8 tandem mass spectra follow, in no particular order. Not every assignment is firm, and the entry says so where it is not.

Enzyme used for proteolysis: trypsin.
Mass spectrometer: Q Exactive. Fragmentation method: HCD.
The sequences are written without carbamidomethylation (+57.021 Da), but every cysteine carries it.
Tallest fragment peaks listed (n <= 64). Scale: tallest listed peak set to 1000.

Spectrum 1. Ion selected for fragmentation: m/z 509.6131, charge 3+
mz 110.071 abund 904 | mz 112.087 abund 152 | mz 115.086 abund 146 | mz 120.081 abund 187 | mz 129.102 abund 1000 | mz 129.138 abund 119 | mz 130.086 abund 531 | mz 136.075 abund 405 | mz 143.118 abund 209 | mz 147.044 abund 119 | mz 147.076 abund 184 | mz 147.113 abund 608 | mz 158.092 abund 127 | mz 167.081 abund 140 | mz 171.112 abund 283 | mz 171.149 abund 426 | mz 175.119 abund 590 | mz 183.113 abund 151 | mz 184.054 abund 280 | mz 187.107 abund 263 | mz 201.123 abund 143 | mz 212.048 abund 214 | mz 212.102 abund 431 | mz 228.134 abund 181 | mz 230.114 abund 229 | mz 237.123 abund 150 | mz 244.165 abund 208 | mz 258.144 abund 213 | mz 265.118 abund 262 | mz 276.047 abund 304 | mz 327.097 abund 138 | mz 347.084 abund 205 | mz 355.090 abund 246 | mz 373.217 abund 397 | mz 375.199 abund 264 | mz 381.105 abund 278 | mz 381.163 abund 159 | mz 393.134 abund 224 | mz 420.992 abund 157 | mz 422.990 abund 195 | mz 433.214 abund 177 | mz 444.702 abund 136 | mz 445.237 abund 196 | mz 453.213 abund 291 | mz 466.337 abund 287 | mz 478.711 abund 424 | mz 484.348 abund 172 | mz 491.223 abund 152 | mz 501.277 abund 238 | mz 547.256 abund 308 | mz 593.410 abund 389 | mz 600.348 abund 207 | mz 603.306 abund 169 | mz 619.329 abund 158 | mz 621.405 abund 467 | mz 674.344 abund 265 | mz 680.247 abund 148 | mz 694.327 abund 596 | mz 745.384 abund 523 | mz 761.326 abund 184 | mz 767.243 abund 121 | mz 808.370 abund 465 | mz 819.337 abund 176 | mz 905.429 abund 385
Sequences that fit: no reliable match
Measured neutral mass: 1525.817 Da

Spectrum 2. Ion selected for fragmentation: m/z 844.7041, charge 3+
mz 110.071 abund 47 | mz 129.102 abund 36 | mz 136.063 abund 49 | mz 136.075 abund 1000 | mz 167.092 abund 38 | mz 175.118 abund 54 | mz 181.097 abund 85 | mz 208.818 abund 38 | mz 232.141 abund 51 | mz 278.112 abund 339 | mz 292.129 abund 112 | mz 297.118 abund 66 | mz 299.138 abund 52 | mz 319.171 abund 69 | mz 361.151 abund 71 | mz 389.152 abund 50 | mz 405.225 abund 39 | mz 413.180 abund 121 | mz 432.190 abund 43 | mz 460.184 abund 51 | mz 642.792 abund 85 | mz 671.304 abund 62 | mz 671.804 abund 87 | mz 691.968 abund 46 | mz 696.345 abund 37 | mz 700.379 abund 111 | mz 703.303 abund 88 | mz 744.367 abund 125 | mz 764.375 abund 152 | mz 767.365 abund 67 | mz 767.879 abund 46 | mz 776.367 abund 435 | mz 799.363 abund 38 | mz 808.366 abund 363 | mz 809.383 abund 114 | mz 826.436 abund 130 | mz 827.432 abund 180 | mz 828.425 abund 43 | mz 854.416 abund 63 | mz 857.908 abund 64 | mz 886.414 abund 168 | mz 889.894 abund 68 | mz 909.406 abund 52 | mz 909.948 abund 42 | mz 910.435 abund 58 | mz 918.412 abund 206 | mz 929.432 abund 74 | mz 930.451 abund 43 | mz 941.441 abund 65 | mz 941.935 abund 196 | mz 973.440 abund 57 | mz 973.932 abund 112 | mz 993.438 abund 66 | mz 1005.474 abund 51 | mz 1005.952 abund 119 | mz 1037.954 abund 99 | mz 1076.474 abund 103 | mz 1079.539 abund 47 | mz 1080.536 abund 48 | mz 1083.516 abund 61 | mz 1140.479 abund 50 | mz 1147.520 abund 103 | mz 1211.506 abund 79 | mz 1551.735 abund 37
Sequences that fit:
- GGYYQQGYPLGHAM[Oxidation]GGDGQM[Oxidation]LSGR (confident)
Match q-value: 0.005
Measured neutral mass: 2531.090 Da
Matched peaks: immonium H = 110.07 | immonium Y = 136.08 | y_1 = 175.12 | y_2 = 232.14 | b_3 = 278.11 | YQ internal = 292.13 | y_3 = 319.17 | PLGH internal = 405.23 | y_14-CH4SO++ = 671.30 | y_14-CH4SO++ M+1 = 671.80 | y_14++ = 703.30 | y_7 = 764.38 | y_16-CH4SO++ = 776.37 | y_16-H2O++ = 799.36 | y_16++ = 808.37 | y_18-CH4SO++ = 886.41 | y_17++ = 889.89 | y_18-H2O++ = 909.41 | y_18++ = 918.41 | y_19-H2O++ = 973.44 | y_19-NH3++ = 973.93 | y_10 = 993.44 | y_20-NH3++ = 1037.95 | y_11-CH4SO = 1076.47 | y_11 = 1140.48 | y_12 = 1211.51 | y_16-CH4SO = 1551.74

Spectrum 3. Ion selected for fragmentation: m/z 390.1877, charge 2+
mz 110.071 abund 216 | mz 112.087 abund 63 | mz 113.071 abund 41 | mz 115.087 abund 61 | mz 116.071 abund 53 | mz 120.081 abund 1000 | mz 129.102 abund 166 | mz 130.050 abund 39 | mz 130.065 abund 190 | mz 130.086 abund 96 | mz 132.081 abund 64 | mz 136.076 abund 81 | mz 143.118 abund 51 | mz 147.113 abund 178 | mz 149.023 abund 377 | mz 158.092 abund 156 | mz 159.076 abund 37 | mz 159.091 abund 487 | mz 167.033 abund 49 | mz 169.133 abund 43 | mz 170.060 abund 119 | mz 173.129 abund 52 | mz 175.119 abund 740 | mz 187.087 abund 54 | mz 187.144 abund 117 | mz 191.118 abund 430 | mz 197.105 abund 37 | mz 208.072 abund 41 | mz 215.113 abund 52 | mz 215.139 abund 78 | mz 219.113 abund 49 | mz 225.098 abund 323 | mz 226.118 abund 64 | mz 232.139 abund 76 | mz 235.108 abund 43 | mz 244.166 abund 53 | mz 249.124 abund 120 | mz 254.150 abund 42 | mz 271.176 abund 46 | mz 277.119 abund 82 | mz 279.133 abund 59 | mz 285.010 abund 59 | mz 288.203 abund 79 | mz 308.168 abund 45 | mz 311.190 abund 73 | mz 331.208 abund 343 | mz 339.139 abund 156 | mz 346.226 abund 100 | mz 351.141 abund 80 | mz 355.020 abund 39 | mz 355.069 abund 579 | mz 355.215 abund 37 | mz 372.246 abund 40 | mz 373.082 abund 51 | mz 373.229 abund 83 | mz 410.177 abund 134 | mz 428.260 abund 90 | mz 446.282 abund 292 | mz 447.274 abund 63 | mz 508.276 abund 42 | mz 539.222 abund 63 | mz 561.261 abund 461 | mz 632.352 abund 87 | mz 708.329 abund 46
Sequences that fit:
- AFDDVGR (leaning)
Measured neutral mass: 778.361 Da
Matched peaks: immonium R-NH3 = 112.09 | immonium F = 120.08 | y_1-NH3 = 158.09 | y_1 = 175.12 | a_2 = 191.12 | y_2-NH3 = 215.11 | b_2 = 219.11 | y_2 = 232.14 | y_3 = 331.21 | y_5 = 561.26 | y_6 = 708.33

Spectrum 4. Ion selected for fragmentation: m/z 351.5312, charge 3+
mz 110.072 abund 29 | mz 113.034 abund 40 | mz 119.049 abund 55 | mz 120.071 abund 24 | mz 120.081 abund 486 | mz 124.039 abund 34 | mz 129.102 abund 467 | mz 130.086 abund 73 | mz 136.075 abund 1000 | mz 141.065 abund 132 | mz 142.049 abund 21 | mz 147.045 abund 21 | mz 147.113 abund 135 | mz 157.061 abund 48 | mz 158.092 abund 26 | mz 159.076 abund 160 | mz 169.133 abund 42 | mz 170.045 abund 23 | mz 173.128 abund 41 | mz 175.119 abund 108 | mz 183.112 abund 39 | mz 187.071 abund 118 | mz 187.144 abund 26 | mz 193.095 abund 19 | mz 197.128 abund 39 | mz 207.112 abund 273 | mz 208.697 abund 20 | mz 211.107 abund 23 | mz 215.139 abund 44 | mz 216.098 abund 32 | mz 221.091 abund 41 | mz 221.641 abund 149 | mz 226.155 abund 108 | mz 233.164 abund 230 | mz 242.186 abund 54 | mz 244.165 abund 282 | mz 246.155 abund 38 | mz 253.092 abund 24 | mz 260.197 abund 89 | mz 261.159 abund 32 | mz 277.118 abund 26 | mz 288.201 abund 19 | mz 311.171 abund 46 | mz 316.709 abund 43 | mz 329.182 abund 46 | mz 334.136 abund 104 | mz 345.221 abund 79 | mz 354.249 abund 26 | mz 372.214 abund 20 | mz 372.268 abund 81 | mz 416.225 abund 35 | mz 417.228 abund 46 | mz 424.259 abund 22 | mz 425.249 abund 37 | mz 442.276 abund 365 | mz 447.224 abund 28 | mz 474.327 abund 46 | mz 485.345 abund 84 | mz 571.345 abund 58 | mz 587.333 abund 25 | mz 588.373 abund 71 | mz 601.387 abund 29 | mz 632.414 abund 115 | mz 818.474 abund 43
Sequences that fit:
- AYGEFLKPK (fairly confident)
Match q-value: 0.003
Measured neutral mass: 1051.572 Da
Matched peaks: immonium F = 120.08 | y_1-H2O = 129.10 | y_1-NH3 = 130.09 | immonium Y = 136.08 | y_1 = 147.11 | GE-CO internal = 159.08 | GE internal = 187.07 | YG-CO internal = 193.10 | a_2 = 207.11 | YG internal = 221.09 | y_2-H2O = 226.16 | FL-CO internal = 233.16 | LK internal = 242.19 | y_2 = 244.17 | FL internal = 261.16 | EF internal = 277.12 | y_5++ = 316.71 | y_3-H2O = 354.25 | GEFL internal = 447.22 | y_4 = 485.35 | y_5 = 632.41 | y_7 = 818.47

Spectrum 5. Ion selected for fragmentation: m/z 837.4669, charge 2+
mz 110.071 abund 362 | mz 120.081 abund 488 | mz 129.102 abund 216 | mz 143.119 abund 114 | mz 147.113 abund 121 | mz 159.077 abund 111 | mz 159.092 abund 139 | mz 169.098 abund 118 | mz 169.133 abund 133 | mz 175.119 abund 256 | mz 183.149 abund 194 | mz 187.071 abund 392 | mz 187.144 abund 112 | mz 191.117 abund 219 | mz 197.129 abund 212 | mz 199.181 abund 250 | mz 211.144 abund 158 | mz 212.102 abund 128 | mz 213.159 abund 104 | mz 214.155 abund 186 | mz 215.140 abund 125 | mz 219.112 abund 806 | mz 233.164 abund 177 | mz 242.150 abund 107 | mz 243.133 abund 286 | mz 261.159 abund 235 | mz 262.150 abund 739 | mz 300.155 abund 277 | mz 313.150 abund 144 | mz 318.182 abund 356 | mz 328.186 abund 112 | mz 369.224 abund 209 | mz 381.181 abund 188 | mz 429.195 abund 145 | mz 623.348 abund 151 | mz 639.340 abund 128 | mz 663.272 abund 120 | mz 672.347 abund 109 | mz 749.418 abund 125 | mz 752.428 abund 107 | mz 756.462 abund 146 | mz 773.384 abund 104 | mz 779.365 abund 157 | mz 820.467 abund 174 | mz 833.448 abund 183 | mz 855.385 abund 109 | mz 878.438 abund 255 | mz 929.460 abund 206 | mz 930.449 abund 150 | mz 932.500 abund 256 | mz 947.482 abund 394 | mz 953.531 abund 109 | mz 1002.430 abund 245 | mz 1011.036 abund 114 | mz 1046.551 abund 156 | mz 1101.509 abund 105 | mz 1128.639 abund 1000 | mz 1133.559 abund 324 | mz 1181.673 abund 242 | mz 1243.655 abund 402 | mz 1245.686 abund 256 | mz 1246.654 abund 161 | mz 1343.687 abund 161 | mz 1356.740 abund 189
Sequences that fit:
- FAVLDPVVTYSLPPR (fairly confident)
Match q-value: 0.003
Measured neutral mass: 1672.919 Da
Matched peaks: immonium F = 120.08 | y_1 = 175.12 | a_2 = 191.12 | b_2 = 219.11 | b_3 = 318.18 | VLD internal = 328.19 | y_3 = 369.22 | y_7 = 833.45 | y_10 = 1128.64 | y_11 = 1243.66 | y_12 = 1356.74

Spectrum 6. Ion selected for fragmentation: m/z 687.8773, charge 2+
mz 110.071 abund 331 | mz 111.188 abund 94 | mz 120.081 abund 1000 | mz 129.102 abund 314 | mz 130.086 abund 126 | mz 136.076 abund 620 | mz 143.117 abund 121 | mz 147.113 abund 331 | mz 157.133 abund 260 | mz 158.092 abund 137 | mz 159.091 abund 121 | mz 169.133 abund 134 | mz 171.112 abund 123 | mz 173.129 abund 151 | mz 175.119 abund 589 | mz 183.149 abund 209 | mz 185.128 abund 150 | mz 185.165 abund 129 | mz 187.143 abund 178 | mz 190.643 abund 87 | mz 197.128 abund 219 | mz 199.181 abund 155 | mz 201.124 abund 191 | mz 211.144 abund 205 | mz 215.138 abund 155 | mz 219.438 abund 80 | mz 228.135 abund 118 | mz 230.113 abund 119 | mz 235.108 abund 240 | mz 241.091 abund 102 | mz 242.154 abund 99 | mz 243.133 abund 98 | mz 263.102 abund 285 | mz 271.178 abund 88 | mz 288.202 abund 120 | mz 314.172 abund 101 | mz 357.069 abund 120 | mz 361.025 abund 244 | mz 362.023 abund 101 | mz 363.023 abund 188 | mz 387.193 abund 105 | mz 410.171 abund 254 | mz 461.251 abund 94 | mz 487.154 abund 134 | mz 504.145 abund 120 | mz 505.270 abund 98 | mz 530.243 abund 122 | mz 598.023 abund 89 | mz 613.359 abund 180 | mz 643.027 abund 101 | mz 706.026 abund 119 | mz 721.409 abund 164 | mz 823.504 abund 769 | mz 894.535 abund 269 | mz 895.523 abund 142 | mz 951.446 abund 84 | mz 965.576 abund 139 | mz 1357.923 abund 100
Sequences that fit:
- DFFAAPIPLLDR (fairly confident)
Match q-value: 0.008
Measured neutral mass: 1373.740 Da
Matched peaks: immonium F = 120.08 | y_1-NH3 = 158.09 | y_1 = 175.12 | a_2 = 235.11 | b_2 = 263.10 | b_3 = 410.17 | y_5 = 613.36 | y_7 = 823.50 | y_8 = 894.54 | y_9 = 965.58

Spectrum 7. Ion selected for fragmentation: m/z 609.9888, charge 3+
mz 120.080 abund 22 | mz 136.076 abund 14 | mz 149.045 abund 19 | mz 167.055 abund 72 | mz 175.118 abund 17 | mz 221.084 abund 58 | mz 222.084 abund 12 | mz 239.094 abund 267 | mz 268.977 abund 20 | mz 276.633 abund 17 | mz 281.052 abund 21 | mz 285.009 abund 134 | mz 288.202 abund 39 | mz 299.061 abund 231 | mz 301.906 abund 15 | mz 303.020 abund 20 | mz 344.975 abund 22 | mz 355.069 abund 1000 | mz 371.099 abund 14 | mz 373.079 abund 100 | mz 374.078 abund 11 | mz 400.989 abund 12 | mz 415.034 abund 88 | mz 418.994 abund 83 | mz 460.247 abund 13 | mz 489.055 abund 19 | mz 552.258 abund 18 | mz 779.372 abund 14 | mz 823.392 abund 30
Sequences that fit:
- HGLPM[Oxidation]INILTFDGDIR (leaning)
Measured neutral mass: 1826.945 Da
Matched peaks: immonium F = 120.08 | y_1 = 175.12 | b_5++ = 276.63 | y_2 = 288.20 | y_4 = 460.25 | b_5 = 552.26 | b_7 = 779.37 | y_7 = 823.39

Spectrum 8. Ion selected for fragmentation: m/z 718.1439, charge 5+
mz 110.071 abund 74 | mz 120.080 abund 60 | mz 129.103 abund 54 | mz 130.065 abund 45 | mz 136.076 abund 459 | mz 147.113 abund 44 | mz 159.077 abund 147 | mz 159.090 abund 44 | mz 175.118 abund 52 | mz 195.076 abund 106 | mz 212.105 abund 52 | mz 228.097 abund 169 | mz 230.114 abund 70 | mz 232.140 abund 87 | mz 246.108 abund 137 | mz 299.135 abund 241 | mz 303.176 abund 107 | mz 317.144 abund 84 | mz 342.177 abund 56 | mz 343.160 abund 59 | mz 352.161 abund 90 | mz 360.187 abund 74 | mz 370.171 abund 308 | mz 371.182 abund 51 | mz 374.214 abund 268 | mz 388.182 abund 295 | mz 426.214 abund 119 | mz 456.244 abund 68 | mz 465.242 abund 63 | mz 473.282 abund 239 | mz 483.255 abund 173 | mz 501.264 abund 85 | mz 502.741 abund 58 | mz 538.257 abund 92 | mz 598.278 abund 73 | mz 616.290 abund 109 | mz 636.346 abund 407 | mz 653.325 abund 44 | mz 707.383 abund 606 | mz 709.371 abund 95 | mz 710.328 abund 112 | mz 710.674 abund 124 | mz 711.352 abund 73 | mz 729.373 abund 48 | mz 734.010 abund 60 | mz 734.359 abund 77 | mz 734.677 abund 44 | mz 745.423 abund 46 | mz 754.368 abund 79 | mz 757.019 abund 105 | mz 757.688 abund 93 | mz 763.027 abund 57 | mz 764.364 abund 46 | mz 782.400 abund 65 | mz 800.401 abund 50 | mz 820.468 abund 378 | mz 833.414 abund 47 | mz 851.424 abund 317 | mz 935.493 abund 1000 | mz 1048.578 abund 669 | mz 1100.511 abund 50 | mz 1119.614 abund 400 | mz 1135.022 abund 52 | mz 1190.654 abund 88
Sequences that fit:
- DTLTHEIGHALGLSHPGNYDASNATYPTYANSAK (fairly confident)
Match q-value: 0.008
Measured neutral mass: 3585.683 Da
Matched peaks: immonium H = 110.07 | y_1-H2O = 129.10 | immonium Y = 136.08 | y_1 = 147.11 | y_8++ = 426.21 | b_9++ = 502.74 | b_10++ = 538.26 | y_6 = 653.33 | b_20+++ = 710.33 | b_21+++ = 734.01 | y_7 = 754.37 | b_22+++ = 763.03 | y_8-H2O = 833.41 | y_8 = 851.42 | b_21++ = 1100.51 | b_22-H2O++ = 1135.02